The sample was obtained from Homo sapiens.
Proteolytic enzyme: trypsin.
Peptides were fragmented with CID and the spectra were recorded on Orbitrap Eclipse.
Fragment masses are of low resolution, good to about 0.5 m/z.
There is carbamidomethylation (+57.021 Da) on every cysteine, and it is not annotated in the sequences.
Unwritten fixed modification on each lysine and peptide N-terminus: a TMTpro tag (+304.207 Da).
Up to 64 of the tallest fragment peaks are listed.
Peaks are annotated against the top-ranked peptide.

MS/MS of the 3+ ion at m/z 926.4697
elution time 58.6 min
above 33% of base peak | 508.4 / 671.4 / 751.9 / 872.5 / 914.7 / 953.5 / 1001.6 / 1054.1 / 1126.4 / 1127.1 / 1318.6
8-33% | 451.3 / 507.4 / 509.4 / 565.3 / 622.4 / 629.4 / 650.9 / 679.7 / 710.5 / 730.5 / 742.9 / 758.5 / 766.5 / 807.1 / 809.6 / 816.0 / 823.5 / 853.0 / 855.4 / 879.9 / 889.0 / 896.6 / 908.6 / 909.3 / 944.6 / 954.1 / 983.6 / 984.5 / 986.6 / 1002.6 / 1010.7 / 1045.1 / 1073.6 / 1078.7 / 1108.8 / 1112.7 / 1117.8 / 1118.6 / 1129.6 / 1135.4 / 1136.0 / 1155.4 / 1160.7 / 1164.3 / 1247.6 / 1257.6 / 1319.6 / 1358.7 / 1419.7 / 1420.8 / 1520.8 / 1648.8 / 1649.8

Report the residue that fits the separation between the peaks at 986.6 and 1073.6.
Observed difference: 87.0. Matching residue: serine (S). Residue mass: 87.0.

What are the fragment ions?
ion	m/z
y1 +K	451.3
y2 +G	508.4
y3 +Y	671.4
y4 +S	758.5
y5 +N	872.5
y6 +E	1001.6
y7 +Q	1129.6
y7++	565.3
y8 +Q	1257.6
y8++	629.4
y9 +T	1358.7
y10++ +T	730.5
y12++ +SA	809.6
y13++ +S	853.0
y14++ +S	896.6
y18++	1078.7
b3 +GFL	622.4
b5 +GS	766.5
b6 +G	823.5
b7 +Y	986.6
b8 +S	1073.6
b9 +S	1160.7
b10 +S	1247.6
b11 +A	1318.6
b12 +T	1419.7
b12++	710.5
b13 +T	1520.8
b14 +Q	1648.8
b15++ +Q	889.0
b16++ +E	953.5
b17++ +N	1010.7
b18++ +S	1054.1
b20++ +YG	1164.3
y5-NH3	855.4
b11-H2O++	650.9
b13-H2O++	751.9
b14-H2O++	816.0
b16-H2O++	944.6
b18-H2O++	1045.1
y19++ or b19++	1135.4
y6 isotope	1002.6
b11 isotope	1319.6
b12 isotope	1420.8
b14 isotope	1649.8

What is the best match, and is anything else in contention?
- GFLGSGYSSSATTQQENSYGK 99%

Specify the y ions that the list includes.
y1, y2, y3, y4, y5, y6, y7, y8, y9, y10, y12, y13, y14 and y18.

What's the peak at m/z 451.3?
The peak at m/z 451.3 comes from y1, that is, the last residue (K), charge 1+.

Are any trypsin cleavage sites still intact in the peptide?
No.

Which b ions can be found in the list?
b3, b5, b6, b7, b8, b9, b10, b11, b12, b13, b14, b15, b16, b17, b18 and b20.